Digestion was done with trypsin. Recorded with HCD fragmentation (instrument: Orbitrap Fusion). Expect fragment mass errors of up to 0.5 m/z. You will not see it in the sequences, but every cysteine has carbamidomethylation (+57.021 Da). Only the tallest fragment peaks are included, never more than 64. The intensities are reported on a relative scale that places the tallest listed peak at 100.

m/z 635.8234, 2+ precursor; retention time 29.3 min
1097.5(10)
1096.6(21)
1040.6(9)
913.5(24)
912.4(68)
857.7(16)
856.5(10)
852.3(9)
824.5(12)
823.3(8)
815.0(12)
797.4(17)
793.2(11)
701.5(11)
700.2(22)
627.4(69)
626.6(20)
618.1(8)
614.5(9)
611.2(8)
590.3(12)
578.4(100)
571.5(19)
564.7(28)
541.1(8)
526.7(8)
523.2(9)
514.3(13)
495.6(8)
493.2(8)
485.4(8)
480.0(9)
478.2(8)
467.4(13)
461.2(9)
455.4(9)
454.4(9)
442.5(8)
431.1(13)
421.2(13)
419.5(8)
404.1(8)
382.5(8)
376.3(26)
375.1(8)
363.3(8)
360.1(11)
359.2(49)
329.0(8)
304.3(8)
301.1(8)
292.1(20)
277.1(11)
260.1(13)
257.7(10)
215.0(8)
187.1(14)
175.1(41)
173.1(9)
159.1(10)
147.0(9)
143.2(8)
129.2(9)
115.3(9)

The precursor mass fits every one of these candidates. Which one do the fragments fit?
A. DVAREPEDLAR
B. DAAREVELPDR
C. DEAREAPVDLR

Answer: A (DVAREPEDLAR). b and y ion matches: 11 for A, 7 for B and 5 for C.

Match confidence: 0.99
Peak assignments: y10 2+ 578.4, b8 912.4, y3 359.2, y1 175.1, b8 iso1 913.5, y6 700.2, b10 1096.6, b5 571.5, b7 797.4, a2 187.1, y3 iso1 360.1, b10 iso1 1097.5, b2 215.0, b4 442.5